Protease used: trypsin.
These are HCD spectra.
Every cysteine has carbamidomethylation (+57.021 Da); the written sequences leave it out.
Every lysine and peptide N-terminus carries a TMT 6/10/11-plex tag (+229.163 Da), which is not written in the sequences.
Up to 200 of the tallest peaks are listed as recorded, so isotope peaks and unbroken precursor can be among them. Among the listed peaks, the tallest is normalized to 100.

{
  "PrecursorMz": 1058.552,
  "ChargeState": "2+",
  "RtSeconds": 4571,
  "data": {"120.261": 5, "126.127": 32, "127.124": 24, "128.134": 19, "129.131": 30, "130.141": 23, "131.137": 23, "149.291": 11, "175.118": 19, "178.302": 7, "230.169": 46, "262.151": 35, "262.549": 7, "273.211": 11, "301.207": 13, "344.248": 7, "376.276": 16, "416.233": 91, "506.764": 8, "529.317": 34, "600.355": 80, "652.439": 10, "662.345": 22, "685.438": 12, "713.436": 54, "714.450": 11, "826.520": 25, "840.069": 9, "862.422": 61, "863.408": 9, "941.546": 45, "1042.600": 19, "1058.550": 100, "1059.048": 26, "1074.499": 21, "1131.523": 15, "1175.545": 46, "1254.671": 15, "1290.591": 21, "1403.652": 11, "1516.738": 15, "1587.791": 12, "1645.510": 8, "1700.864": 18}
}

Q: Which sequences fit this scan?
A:
- ADLALIDTPDAESIAESR (99%)

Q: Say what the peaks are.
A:
- tag reporter, 126.13
- tag reporter, 127.12
- tag reporter, 128.13
- tag reporter, 129.13
- tag reporter, 130.14
- tag reporter, 131.14
- y1, 175.12
- cleaved tag, 230.17
- y2, 262.15
- a1, 273.21
- b1, 301.21
- b2, 416.23
- b3, 529.32
- b4, 600.36
- y6, 662.35
- a5, 685.44
- b5, 713.44
- b6, 826.52
- y8, 862.42
- b7, 941.55
- b8, 1042.60
- parent++, 1058.55
- parent++ iso1, 1059.05
- y10, 1074.50
- y11, 1175.55
- b10, 1254.67
- y12, 1290.59
- y13, 1403.65
- y14, 1516.74
- y15, 1587.79
- y16, 1700.86

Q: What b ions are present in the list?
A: b1, b2, b3, b4, b5, b6, b7, b8 and b10.

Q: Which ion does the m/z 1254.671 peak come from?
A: The ion b10 accounts for m/z 1254.671: the first 10 residues (ADLALIDTPD), charge 1+.